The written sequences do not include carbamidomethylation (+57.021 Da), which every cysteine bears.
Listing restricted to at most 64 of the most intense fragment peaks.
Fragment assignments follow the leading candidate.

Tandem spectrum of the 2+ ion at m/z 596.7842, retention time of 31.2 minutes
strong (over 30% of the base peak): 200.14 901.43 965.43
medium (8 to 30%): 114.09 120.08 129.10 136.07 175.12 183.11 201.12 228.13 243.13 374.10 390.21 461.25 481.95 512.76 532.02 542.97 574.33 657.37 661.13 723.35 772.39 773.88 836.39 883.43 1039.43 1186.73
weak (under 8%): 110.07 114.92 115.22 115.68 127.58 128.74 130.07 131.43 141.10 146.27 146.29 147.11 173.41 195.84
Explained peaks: 175.12 = y1, 390.21 = y3, 461.25 = y4, 574.33 = y5, 836.39 = y7, 965.43 = y8, 228.13 = b2, 657.37 = y6-CH4SO, 772.39 = y7-CH4SO, 901.43 = y8-CH4SO, 200.14 = a2
Best hit: NIEDM[+15.9949]LANTR
P(correct): 99%
Bond coverage: 6 of 9
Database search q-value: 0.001
Organism: Flavobacterium johnsoniae
Observed mass: 1191.554 Da
Order not fixed by the main ion series: N1-I2, D4-M5, N8-T9

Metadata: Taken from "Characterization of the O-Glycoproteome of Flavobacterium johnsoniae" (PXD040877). This sample is of Flavobacterium johnsoniae UW101 origin. Sample details: strain: UW101; extract: SDS-PAGE gel bands, trypsin digest. Enzyme: trypsin. Data acquired on Orbitrap Fusion Lumos.